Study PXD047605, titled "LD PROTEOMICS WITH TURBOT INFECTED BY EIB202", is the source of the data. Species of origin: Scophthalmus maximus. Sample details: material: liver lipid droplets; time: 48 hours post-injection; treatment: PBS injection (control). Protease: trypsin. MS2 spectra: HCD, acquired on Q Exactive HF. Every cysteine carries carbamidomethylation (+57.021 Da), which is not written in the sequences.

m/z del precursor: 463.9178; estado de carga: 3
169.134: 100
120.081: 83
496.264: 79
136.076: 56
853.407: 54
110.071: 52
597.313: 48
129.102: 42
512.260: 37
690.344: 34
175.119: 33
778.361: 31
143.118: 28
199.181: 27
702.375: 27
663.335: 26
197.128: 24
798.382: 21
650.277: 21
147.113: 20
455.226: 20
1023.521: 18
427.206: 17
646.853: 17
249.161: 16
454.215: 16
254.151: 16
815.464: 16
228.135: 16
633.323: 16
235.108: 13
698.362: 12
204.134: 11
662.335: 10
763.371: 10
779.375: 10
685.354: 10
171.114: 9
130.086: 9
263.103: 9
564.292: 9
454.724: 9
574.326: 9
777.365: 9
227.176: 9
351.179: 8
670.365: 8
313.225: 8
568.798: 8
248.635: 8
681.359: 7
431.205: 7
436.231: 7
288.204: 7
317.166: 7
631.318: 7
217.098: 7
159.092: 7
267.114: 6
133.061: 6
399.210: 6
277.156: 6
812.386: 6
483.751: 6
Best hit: PVGIGIYGHPSHR
Assignment confidence: 99%
Modifications: none; Calculated monoisotopic mass: 1388.7313 Da; Matched intensity: 55%; Backbone bonds with an ion: 11 of 12; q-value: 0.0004; Precursor neutral mass: 1388.732 Da
Peak assignments:
110.071 → imm. H
136.076 → imm. Y
143.118 → GI-CO internal
169.134 → a_2
171.114 → GI internal
175.119 → y_1
197.128 → b_2
228.135 → GIG internal
248.635 → y_4++
249.161 → IY-CO internal
254.151 → b_3
277.156 → IY internal
317.166 → y_5++
399.210 → y_3
427.206 → y_7++
483.751 → y_8++
496.264 → y_4
512.260 → y_9++
568.798 → y_10++
597.313 → y_11++
633.323 → y_5
646.853 → y_12++
690.344 → y_6
853.407 → y_7
1023.521 → y_9